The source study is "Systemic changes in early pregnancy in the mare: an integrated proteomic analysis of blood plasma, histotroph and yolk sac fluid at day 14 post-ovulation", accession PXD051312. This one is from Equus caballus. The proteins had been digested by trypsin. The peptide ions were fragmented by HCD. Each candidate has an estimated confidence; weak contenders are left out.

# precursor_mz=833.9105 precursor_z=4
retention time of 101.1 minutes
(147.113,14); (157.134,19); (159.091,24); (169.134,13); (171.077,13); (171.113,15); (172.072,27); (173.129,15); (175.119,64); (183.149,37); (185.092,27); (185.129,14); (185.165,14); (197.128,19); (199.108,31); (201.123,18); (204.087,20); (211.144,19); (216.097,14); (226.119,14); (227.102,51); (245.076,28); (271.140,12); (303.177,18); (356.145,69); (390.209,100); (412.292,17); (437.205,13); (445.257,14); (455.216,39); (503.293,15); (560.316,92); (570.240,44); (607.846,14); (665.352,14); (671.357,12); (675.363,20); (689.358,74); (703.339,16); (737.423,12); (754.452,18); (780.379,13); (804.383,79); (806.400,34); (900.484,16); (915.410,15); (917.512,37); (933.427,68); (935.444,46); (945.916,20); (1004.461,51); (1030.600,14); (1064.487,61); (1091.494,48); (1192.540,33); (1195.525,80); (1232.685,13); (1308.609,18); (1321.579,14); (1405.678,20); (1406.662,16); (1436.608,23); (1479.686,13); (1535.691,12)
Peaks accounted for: {"y1 +R": 175.119, "y2 +Q": 303.177, "y3 +S": 390.209, "y4 +I": 503.293, "y5 +G": 560.316, "y6 +E": 689.358, "y7 +D": 804.383, "y8 +E": 933.427, "y9 +A": 1004.461, "y10 +S": 1091.494, "y11 +T": 1192.540, "y12 +E": 1321.579, "y13 +D": 1436.608, "y14 +V": 1535.691, "y17^2 +PEE": 945.916, "b2 +AL": 185.129, "b4 +KV": 412.292, "b7 +LDN": 754.452, "b8 +Y": 917.512, "b9 +L": 1030.600, "b11 +TT": 1232.685, "y6-H2O": 671.357, "y8-H2O": 915.410, "b7-NH3": 737.423, "b8-NH3": 900.484, "b11-H2O^2": 607.846, "b26-H2O^2": 1406.662, "a2": 157.134, "internal GI": 171.113, "internal IS-CO": 173.129, "internal PL-CO": 183.149, "internal TP": 199.108, "internal IS": 201.123, "internal PL": 211.144, "internal SQ": 216.097, "internal PE": 227.102, "internal DE": 245.076, "internal PEE": 356.145, "internal PEEV": 455.216, "internal PEEVD": 570.240, "internal PLPEEV": 665.352}
Possible peptides: {"ALKVLDNYLTTPLPEEVDETSAEDEGISQR": "90%"}
PTMs: none
Chemical formula: C143H230N36O55
Calculated mass: 3331.6307 Da
Error: -5.3 ppm
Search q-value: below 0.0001
Protein: Chloride intracellular channel protein 1 (CLIC1, F6ZHQ5)
Location: 136-165
Order not shown by the fragments: A1-L2, K3-V4, L5-N7, P12-L13, P14-E16